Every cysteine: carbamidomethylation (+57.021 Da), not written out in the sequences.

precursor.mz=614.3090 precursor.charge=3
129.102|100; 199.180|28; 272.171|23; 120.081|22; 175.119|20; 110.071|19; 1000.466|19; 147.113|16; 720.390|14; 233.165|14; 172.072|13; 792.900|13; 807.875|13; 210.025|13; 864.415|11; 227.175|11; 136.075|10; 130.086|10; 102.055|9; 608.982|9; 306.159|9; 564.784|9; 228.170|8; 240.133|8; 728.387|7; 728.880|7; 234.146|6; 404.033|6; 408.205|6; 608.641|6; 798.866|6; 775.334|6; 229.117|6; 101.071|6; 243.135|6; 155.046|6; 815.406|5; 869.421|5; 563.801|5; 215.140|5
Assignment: ILEEAHELSEDHYKK, low, 60% / none of these, low, 40%
Neutral mass: 1839.905 Da
Ion assignments:
129.102|100 "y1-H2O"; 199.180|28 "a2"; 272.171|23 "?"; 120.081|22 "?"; 175.119|20 "?"; 110.071|19 "immonium H"; 1000.466|19 "?"; 147.113|16 "y1"; 720.390|14 "?"; 233.165|14 "?"; 172.072|13 "?"; 792.900|13 "?"; 807.875|13 "y13(2+)"; 210.025|13 "?"; 864.415|11 "y14(2+)"; 227.175|11 "b2"; 136.075|10 "immonium Y"; 130.086|10 "y1-NH3"; 102.055|9 "immonium E"; 608.982|9 "?"; 306.159|9 "?"; 564.784|9 "?"; 228.170|8 "?"; 240.133|8 "?"; 728.387|7 "?"; 728.880|7 "?"; 234.146|6 "?"; 404.033|6 "?"; 408.205|6 "?"; 608.641|6 "p-NH3(3+)"; 798.866|6 "y13-H2O(2+)"; 775.334|6 "?"; 229.117|6 "?"; 101.071|6 "?"; 243.135|6 "?"; 155.046|6 "?"; 815.406|5 "?"; 869.421|5 "?"; 563.801|5 "?"; 215.140|5 "?"

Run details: The sample comes from Homo sapiens. Experimental condition: strain: primary erythroid progenitor (CFU-E) cells; material: whole cell lysate; clinical group: healthy donor; treatment: unstimulated, growth factor deprived; method: label-free LC-MS/MS, Q Exactive. For digestion, trypsin was used. Fragmentation: HCD.